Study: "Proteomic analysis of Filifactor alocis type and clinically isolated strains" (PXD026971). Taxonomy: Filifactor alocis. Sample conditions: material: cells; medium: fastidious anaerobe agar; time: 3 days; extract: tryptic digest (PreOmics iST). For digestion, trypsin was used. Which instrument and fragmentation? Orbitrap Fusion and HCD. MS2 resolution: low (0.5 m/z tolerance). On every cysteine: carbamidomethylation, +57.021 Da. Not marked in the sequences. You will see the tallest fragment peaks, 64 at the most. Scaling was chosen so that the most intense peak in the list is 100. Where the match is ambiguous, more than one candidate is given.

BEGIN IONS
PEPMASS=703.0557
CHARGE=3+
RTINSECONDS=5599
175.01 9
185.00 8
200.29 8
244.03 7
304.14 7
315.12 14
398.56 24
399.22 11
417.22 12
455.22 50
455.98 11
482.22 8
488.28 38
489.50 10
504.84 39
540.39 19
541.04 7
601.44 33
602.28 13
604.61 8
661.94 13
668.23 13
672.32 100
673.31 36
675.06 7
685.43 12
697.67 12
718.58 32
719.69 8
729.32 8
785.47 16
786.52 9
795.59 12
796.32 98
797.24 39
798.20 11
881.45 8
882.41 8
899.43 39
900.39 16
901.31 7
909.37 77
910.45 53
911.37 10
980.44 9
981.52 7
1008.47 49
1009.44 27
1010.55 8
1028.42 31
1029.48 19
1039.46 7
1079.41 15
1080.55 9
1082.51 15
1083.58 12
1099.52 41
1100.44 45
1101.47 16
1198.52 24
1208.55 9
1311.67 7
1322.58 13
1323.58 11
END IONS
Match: RPEVDAQLVAENIALALER
Certainty: 0.99
Competing matches: none found
Molecular formula: C91H155N27O30
Intensity explained: 81%
Protein: Small ribosomal subunit protein uS3 (rpsC, D6GQ66)
Protein positions: 109-127
Measured neutral mass: 2106.145 Da
Assigned peaks:
- 672.32: y6
- 796.32: b7
- 909.37: b8
- 910.45: b8 iso1
- 455.22: b8^2+
- 1008.47: b9
- 1099.52: y10
- 504.84: b9^2+
- 899.43: y8
- 797.24: b7 iso1
- 488.28: y4
- 673.31: y6 iso1
- 601.44: y5
- 718.58: b13^2+
- 1028.42: y9
- 1009.44: b9 iso1
- 1198.52: y11
- 398.56: b7^2+
- 1029.48: y9 iso1
- 540.39: b10^2+
- 785.47: y7
- 900.39: y8 iso1
- 1082.51: y10-NH3
- 1079.41: b10
- 602.28: y5 iso1
- 1322.58: b12
- 668.23: b6
- 661.94: b12^2+
- 1083.58: y10-NH3 iso1
- 417.22: y3
- 1323.58: b12 iso1
- 1208.55: b11
- 175.01: y1
- 786.52: y7 iso1
- 1080.55: b10 iso1
- 881.45: y8-H2O or a8
- 604.61: b11^2+
- 482.22: b4
- 1311.67: y12
- 304.14: y2